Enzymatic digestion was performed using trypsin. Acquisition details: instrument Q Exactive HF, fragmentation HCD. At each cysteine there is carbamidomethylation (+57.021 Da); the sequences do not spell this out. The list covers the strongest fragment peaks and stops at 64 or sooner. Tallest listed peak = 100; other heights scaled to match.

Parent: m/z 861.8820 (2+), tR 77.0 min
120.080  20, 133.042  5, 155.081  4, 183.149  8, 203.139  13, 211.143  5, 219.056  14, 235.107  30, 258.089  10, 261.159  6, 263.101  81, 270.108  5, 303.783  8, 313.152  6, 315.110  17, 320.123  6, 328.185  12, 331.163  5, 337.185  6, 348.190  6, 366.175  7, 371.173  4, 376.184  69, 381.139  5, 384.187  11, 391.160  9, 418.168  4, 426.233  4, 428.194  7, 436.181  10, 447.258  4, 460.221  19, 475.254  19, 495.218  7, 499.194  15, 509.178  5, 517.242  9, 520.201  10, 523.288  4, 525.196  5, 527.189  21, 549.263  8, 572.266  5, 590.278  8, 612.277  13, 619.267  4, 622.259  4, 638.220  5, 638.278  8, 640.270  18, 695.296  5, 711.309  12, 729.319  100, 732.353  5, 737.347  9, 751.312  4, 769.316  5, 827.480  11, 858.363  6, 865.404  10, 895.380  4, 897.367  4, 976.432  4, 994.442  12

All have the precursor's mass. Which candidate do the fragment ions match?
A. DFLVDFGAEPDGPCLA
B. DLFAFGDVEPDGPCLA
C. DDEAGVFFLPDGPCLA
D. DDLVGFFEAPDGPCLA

A fits best. The b and y ions that match come to 12 for A, 8 for B, 5 for C and 5 for D.

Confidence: very strong, 99%
Peak annotations: 120.080: immonium F | 133.042: immonium C(cam) | 155.081: GP internal | 203.139: y2 | 235.107: a2 | 258.089: PC internal | 261.159: FL internal | 263.101: b2 | 270.108: PDG internal | 315.110: GPC internal | 320.123: DFG internal | 328.185: LVD internal | 348.190: a3 | 371.173: PCL internal | 376.184: b3 | 391.160: DFGA internal | 428.194: GPCL internal | 447.258: a4 | 460.221: y4 | 475.254: b4 | 517.242: y5 | 527.189: PDGPC internal | 572.266: b5-H2O | 590.278: b5 | 640.270: PDGPCL internal | 711.309: y7-H2O | 729.319: y7 | 737.347: b6 | 858.363: y8 | 865.404: b8 | 976.432: b9-H2O | 994.442: b9